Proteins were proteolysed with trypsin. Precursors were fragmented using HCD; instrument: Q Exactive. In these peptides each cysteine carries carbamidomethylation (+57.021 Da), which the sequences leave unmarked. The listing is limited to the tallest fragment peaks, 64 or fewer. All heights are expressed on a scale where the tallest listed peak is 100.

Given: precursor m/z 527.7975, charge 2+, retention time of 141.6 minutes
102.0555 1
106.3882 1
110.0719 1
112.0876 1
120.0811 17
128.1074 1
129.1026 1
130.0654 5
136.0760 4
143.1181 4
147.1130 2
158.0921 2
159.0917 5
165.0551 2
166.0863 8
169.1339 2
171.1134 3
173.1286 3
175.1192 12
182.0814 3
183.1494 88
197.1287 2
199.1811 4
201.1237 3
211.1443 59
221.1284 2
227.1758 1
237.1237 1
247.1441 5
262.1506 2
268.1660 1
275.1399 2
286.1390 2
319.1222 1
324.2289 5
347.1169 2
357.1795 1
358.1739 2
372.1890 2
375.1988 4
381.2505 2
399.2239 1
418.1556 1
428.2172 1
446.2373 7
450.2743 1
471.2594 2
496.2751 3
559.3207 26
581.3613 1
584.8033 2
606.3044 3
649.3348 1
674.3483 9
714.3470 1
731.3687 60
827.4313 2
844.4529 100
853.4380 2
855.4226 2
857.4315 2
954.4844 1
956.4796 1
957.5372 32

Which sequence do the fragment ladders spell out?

The uncharged mass of the precursor at m/z 527.7975 (2+) is 1053.580 Da.

y series, C-terminal end first, starting from the mass of water plus a proton (19.018):
y1 175.1192: +156.1014 = R
y3 375.1988: +200.0796 = a gap that fits A + E (order open)
y4 446.2373: +71.0385 = A
y5 559.3207: +113.0834 = L/I
y6 674.3483: +115.0276 = D
y7 731.3687: +57.0204 = G
y8 844.4529: +113.0842 = L/I
y9 957.5372: +113.0843 = L/I
Difference between MH+ and the last y ion: 97.05 = P

b series, N-terminal residue first, counted from a proton (1.007):
b2 211.1443: +210.1370 = a gap that fits L/I + P (order open)
b3 324.2289: +113.0846 = L/I
b4 381.2505: +57.0216 = G
b5 496.2751: +115.0246 = D

Sequence with mass gaps: PLLGDLA[200.0796 Da]R. Each L may be isoleucine.

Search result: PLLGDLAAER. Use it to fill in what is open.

Gap 200.0796 -> AE (200.080)
Peptide mass: 1053.582 Da (calculated).

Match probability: 0.99
Fragment matches: 175.1192 (y1) | 375.1988 (y3) | 446.2373 (y4) | 559.3207 (y5) | 674.3483 (y6) | 731.3687 (y7) | 844.4529 (y8) | 957.5372 (y9) | 211.1443 (b2) | 324.2289 (b3) | 381.2505 (b4) | 496.2751 (b5) | 158.0921 (y1-NH3) | 358.1739 (y3-NH3) | 714.3470 (y7-NH3) | 357.1795 (y7-H2O^2) | 827.4313 (y8-NH3) | 183.1494 (a2) | 143.1181 (internal LG-CO) | 171.1134 (internal LG) | 199.1811 (internal LL-CO) | 227.1758 (internal LL) | 286.1390 (internal LGD) | 399.2239 (internal LLGD) | 102.0555 (imm(E)) | 112.0876 (imm(R-NH3))